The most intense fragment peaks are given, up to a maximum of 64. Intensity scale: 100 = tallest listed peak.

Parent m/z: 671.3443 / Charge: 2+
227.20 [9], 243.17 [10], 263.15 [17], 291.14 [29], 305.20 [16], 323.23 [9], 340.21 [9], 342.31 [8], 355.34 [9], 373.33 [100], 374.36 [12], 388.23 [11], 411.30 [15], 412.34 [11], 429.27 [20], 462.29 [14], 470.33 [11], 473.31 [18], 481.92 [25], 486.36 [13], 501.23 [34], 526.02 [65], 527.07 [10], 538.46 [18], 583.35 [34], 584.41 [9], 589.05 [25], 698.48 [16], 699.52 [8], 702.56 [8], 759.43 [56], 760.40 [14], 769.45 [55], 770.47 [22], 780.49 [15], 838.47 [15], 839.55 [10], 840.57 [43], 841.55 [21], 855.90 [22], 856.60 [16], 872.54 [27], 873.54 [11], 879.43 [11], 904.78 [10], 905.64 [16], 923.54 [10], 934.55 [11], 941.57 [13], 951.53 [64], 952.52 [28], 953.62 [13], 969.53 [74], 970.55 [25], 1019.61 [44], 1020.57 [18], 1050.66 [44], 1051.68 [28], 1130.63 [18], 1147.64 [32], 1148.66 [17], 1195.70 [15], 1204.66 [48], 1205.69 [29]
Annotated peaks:
mz,ion
305.20,b3-H2O
323.23,b3
373.33,y3
374.36,y3 iso1
470.33,b4
486.36,y4
583.35,b5
584.41,b5 iso1
702.56,y6
759.43,y7
760.40,y7 iso1
769.45,b7
770.47,b7 iso1
838.47,b8-H2O
839.55,b8-H2O iso1
872.54,y8
873.54,y8 iso1
941.57,a9
951.53,b9-H2O
969.53,b9
970.55,b9 iso1
1019.61,y9
1020.57,y9 iso1
1130.63,y10-NH3
1147.64,y10
1148.66,y10 iso1
1195.70,b11
1204.66,y11
1205.69,y11 iso1
Rank 1: HGQFLGESLPEK (99%)
PTMs: none | Calculated mass: 1340.6725 Da | Precursor error: +1.2 ppm | Matched intensity: 55% | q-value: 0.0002 | Protein: Glutathione S-transferase family protein (Bd2066, Q6MLE5) | Protein positions: 117-128 | Organism: Bdellovibrio bacteriovorus | Measured neutral mass: 1340.674 Da | Order not shown by the fragments: P10-E11

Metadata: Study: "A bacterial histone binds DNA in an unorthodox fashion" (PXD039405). Experimental condition: organism: Bdellovibrio bacteriovorus; material: cells; extract: sucrose gradient top fraction (soluble cytosolic proteins); method: LTQ Orbitrap Velos, CID, 120 min stepped gradient. The proteins underwent trypsin digestion. Fragmented by CID. Fragments were measured at unit resolution, so match them within 0.5 m/z.